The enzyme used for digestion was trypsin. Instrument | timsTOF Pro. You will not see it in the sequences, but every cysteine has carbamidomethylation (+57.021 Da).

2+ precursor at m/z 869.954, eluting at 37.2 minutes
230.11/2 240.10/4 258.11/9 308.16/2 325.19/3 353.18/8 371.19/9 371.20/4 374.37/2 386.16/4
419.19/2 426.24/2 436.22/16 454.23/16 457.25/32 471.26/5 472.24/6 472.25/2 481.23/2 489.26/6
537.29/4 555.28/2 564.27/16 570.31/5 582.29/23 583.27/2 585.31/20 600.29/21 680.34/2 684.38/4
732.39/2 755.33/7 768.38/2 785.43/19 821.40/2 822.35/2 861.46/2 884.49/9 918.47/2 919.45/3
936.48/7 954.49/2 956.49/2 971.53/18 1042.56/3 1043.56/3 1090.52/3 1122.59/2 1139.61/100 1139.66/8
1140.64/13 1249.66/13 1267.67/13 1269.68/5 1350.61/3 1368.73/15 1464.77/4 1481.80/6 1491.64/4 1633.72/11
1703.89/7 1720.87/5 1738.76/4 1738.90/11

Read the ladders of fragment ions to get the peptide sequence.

For the precursor at m/z 869.954 in charge state 2+, the neutral mass is 1737.893 Da.

Take water plus a proton (19.018) as the start and read the y series from the C-terminus:
y 457.25: +438.23 = an unassigned stretch
y 585.31: +128.06 = Q
y 684.38: +99.07 = V
y 785.43: +101.05 = T
y 884.49: +99.06 = V
y 971.53: +87.04 = S
y 1042.56: +71.03 = A
y 1139.61: +97.05 = P
y 1267.67: +128.06 = Q
y 1481.80: +214.13 = a gap that could be L/I + T
From the last y ion up to MH+: 257.10 = a gap that could be A + W, or C(+57.02) + P, or E + Q

b ions, from the N-terminus, starting at a proton (1.007):
b2 258.11: +257.10 = a gap that could be A + W, or C(+57.02) + P, or E + Q
b3 371.19: +113.08 = L/I
b4 472.24: +101.05 = T
b5 600.29: +128.05 = Q
b7 768.38: +168.09 = a gap that could be A + P
b9 954.49: +186.11 = a gap that could be S + V

Together the steps give <gap 257.10>LTQPASVTVQ<gap 438.23>, with each open stretch written as its mass. L stands for leucine or isoleucine, which have the same mass.

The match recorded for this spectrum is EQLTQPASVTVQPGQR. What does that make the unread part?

257.10: EQ, 257.101 by calculation
438.23: PGQR, 438.234 by calculation
Its calculated mass is 1737.901 Da, and the precursor gives 1737.893.

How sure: 99%
Assignments: 457.25 is y(4); 585.31 is y(5); 684.38 is y(6); 785.43 is y(7); 884.49 is y(8); 971.53 is y(9); 1042.56 is y(10); 1139.61 is y(11); 570.31 is y(11)(2+); 1267.67 is y(12); 1481.80 is y(14); 258.11 is b(2); 371.19 is b(3); 472.24 is b(4); 600.29 is b(5); 768.38 is b(7); 954.49 is b(9); 1122.59 is y(11)-17; 1249.66 is y(12)-18; 1464.77 is y(14)-17; 240.10 is b(2)-18; 353.18 is b(3)-18; 454.23 is b(4)-18; 582.29 is b(5)-18; 583.27 is b(5)-17; 936.48 is b(9)-18; 230.11 is a(2); 1738.90 is prec; 325.19 is VQP internal; 1043.56 is y(10) isotope